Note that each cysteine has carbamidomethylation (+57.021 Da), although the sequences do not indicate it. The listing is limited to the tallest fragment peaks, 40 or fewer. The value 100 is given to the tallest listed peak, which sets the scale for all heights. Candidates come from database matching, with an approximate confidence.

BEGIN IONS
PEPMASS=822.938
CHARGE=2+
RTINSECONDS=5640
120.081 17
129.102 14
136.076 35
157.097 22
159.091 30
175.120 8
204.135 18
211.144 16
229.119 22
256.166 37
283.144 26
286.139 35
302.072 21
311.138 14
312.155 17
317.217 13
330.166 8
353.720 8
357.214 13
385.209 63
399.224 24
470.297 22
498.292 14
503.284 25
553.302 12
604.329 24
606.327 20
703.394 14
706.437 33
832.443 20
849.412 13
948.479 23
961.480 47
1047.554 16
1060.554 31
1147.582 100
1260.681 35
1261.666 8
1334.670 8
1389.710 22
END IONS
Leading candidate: VGVEISVEEVTGELGK
Posterior probability: 99%
Mods: none
Calculated mass: 1643.8618 Da
Intensity explained: 68%
Bond coverage: 12 of 15
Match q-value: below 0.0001
Organism: Arabidopsis thaliana
Measured neutral mass: 1643.861 Da
Residues whose order the peaks leave open: V1-G2, G12-E13, G15-K16
Fragment matches: [(129.102, "a2"), (157.097, "b2"), (204.135, "y2"), (229.119, "int VE"), (256.166, "b3"), (286.139, "int GVE"), (312.155, "int EIS-H2O"), (317.217, "y3"), (330.166, "int EIS"), (357.214, "a4"), (385.209, "b4"), (399.224, "int GVEI"), (470.297, "a5"), (498.292, "b5"), (503.284, "y5"), (604.329, "y6"), (703.394, "y7"), (832.443, "y8"), (961.480, "y9"), (1060.554, "y10"), (1147.582, "y11"), (1260.681, "y12"), (1389.710, "y13")]

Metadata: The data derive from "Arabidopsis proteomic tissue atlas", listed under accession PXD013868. The sample under study is from Arabidopsis thaliana. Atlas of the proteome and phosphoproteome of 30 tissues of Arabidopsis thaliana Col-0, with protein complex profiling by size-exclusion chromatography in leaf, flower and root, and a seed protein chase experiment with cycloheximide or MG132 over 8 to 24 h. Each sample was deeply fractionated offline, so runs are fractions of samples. Tissues homogenized, trypsin digested; full proteome fractionated by hydrophilic strong anion exchange (24 fractions), phosphopeptides IMAC-enriched and basic RP fractionated; native SEC (Superose 6, 80 fractions); DDA on Q Exactive HF. The protease used was trypsin. Instrument: Q Exactive HF, HCD.